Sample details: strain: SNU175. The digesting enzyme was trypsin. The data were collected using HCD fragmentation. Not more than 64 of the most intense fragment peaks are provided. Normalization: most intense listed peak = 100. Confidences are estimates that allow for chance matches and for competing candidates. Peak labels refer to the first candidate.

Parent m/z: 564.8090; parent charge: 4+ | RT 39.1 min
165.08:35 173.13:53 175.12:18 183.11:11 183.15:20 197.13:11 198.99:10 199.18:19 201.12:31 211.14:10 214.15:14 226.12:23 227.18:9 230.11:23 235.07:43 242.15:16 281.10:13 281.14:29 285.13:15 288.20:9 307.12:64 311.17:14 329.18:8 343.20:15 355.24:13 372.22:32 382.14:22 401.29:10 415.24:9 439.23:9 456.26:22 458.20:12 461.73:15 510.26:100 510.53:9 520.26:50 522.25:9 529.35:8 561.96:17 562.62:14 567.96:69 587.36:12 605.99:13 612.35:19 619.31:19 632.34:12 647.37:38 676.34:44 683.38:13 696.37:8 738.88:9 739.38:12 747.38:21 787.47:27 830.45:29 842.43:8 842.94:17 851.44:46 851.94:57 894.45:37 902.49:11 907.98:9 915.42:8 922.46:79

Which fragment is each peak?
{"372.22": "y3", "587.36": "y5", "787.47": "y7", "902.49": "y8", "738.88": "y13²⁺", "851.44": "y15²⁺", "567.96": "y15³⁺", "907.98": "y16²⁺", "201.12": "b2", "329.18": "b3", "242.15": "y4-NH3²⁺", "842.43": "y15-H2O²⁺", "183.11": "b2-H2O", "311.17": "b3-H2O", "173.13": "a2", "343.20": "int. TQL", "355.24": "int. QLL", "439.23": "int. PQNV", "739.38": "y13²⁺ isotope", "851.94": "y15²⁺ isotope"}

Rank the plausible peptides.
VTQLLPQNVHSHN(+0.98)SISKPQK (strong, 90%); else VTQLLPQN(+0.98)VHSHNSISKPQK (very weak, 5%)

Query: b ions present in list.
b2 and b3.

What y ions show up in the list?
y3, y5, y7, y8, y13, y15 and y16.

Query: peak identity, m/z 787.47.
The ion observed at m/z 787.47 is y7. It represents the last 7 residues (SISKPQK), charge 1+.

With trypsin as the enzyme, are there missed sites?
None present.